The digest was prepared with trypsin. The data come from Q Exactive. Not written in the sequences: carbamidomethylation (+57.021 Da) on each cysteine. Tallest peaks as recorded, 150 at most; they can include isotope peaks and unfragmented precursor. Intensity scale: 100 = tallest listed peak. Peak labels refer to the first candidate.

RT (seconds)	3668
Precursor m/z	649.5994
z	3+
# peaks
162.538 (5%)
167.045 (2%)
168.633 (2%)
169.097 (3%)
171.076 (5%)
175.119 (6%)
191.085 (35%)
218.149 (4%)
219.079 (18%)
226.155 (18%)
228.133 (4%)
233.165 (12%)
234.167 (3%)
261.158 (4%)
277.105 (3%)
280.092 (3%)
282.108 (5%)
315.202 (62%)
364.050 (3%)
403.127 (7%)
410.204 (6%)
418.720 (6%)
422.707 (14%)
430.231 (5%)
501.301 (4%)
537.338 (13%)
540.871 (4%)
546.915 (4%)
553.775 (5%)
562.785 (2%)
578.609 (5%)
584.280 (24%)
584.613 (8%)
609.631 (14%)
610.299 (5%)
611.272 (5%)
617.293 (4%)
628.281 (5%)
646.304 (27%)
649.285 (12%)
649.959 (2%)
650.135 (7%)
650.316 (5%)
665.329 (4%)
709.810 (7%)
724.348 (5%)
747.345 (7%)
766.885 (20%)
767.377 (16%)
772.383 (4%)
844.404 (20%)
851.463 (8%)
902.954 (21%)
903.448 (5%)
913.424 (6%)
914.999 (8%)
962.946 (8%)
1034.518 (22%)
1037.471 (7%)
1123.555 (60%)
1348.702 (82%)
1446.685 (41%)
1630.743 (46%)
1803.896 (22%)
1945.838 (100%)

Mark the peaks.
218.15 -> y(2) +AK; 315.20 -> y(3) +P; 430.23 -> y(4) +D; 646.30 -> y(6) +SE; 747.35 -> y(7) +T; 844.40 -> y(8) +P; 422.71 -> y(8)^2; 611.27 -> y(11)^2 +PLS[Phospho]; 1446.69 -> y(13) +PK; 219.08 -> b(2) +SM; 913.42 -> y(9)-98; 1123.56 -> y(11)-98; 1348.70 -> y(13)-98; 1630.74 -> y(15)-98; 403.13 -> b(4)-98; 628.28 -> b(6)-98; 191.09 -> a(2); 169.10 -> int PA; 226.16 -> int PK

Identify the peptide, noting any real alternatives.
SMS[Phospho]DPKPLS[Phospho]PTSEDPAK
Assignment confidence: 90%
Also possible: S[Phospho]MSDPKPLS[Phospho]PTSEDPAK (confidence 5%)
The peaks do not settle the modification site.

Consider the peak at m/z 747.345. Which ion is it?
m/z 747.345 is due to y(7), that is, the last 7 residues (TSEDPAK), charge 1+.

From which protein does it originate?
LOW QUALITY PROTEIN: protein bassoon (bsnb, A0A6P6QFA5, Carassius auratus), residues 2655 to 2671 (not unique: other genes encoding it, 2).